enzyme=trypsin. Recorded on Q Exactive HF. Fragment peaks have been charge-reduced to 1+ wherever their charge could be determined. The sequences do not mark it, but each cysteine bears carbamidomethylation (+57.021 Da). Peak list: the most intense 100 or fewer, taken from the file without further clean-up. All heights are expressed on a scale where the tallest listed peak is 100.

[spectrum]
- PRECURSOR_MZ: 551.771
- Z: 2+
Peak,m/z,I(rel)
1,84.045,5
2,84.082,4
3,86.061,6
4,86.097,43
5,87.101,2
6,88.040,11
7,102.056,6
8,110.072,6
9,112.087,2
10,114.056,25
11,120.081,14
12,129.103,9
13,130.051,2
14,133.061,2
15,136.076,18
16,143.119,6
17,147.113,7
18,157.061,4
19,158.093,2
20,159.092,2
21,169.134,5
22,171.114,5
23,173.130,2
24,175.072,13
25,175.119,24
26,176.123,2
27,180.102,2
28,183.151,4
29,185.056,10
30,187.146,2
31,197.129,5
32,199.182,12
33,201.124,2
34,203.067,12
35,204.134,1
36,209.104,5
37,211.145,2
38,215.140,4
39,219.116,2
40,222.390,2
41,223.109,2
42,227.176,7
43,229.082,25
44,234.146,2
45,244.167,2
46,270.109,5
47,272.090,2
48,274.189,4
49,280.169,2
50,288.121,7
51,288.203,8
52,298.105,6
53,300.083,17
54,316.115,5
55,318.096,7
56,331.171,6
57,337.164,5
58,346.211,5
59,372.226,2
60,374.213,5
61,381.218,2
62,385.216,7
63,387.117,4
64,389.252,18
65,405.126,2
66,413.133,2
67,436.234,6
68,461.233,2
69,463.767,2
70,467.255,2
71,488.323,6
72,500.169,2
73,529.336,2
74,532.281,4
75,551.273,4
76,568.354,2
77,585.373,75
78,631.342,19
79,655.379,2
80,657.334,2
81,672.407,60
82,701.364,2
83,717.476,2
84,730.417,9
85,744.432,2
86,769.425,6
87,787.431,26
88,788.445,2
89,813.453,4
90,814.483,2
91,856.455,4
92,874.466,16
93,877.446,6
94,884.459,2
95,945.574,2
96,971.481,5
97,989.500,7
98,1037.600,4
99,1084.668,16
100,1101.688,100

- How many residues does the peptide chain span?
  A total of 10 residues.

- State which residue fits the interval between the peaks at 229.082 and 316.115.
  Difference 87.033, in line with serine (S) (residue mass 87.032).

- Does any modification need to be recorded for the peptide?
  Yes. Modification(s): acetylation on the N-terminus.

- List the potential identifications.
  (+42.01)-ADSDSPVTLR, firm

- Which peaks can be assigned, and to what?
  a1 (86.061); immonium L/I (86.097); immonium L/I isotope (87.101); immonium D (88.040); immonium R-NH3 (112.087); b1 (114.056); y1-NH3 (158.093); int. PV-CO (169.134); int. VT-CO (173.130); int. DS-CO (175.072); y1 (175.119); y1 isotope (176.123); int. DS-H2O (185.056); int. TL-CO (187.146); int. PV (197.129); int. VT (201.124); int. DS (203.067); int. TL (215.140); b2 (229.082); a3 (288.121); y2 (288.203); b3-H2O (298.105); int. DSD-H2O (300.083); b3 (316.115); int. DSD (318.096); y3-NH3 (372.226); y7-H2O++ (385.216); y3 (389.252); int. DSDS (405.126); b4-H2O (413.133); y4 (488.323); b5-H2O (500.169); y5 (585.373); y6-NH3 (655.379); y6 (672.407); y7-H2O (769.425); y7 (787.431); y8-H2O (856.455); y8 (874.466); y9-H2O (971.481); y9 (989.500)

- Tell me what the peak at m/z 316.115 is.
  m/z 316.115: b3, the first 3 residues (ADS), charge 1+.

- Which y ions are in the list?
  y1, y2, y3, y4, y5, y6, y7, y8 and y9.

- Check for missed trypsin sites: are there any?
  There are none.